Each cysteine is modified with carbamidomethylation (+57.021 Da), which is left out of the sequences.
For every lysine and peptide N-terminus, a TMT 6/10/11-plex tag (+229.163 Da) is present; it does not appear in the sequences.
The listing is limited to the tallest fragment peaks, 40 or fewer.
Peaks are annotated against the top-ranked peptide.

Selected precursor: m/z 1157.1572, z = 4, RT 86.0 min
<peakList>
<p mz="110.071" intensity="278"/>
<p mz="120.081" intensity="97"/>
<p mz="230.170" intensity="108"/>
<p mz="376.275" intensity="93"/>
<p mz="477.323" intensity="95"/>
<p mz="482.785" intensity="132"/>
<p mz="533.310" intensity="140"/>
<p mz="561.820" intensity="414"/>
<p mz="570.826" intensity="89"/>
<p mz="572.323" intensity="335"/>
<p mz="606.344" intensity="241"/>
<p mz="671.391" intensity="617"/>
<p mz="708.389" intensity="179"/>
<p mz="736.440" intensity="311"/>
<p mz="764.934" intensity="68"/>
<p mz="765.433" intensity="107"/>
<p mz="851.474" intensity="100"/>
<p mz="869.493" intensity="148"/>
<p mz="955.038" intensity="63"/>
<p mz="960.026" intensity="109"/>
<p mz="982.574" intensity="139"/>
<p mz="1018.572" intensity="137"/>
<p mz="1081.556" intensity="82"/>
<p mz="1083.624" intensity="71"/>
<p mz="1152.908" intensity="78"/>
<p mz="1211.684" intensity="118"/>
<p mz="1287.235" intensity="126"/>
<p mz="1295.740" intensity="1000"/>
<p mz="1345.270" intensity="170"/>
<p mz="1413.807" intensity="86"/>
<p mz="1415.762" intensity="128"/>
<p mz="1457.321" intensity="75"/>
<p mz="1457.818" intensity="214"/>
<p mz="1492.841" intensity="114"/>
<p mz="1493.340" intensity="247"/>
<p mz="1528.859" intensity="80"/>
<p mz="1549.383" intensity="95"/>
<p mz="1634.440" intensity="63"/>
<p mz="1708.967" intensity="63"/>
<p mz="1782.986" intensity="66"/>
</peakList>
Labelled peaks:
mz,ion
110.071,imm. H
120.081,imm. F
230.170,intact tag
376.275,y1
477.323,y2
572.323,b3
671.391,b4
736.440,y5
851.474,y6
869.493,b6
960.026,b17-H2O²⁺
982.574,b7
1018.572,b18²⁺
1081.556,y8
1083.624,b8
1152.908,p-NH3⁴⁺
1211.684,b10
1287.235,y22-NH3²⁺
1295.740,y22²⁺
1345.270,y23²⁺
1413.807,y24²⁺
1415.762,b12
1457.321,y25²⁺
1457.818,y25²⁺ 13C
1492.841,y26²⁺
1493.340,y26²⁺ 13C
1528.859,b13
1549.383,y27²⁺
1634.440,y29²⁺
1782.986,y15
First choice: QVDVPTLTGAFGILASHVPTLQVLRPGLVVVHTEDGTTTK (confidence 98%)
Molecular formula: C203[13C]8H348N52[15N]2O61
Monoisotopic mass: 4624.5998 Da
Intensity explained: 78%
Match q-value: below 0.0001
Protein: ATP synthase F(1) complex subunit delta, mitochondrial (Atp5f1d, Q9D3D9)
Protein positions: 57-96
Order not fixed by the main ion series: Q1-D3, P5-T6, G9-A10, P19-R25, P26-H32, T33-E34, G36-T38

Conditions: The material is from Mus musculus. Sample details: strain: C57BL/6N; sex: male and female mixed in TMT set. Peptides were generated by digestion with trypsin. Acquired on Orbitrap Exploris 240 with HCD.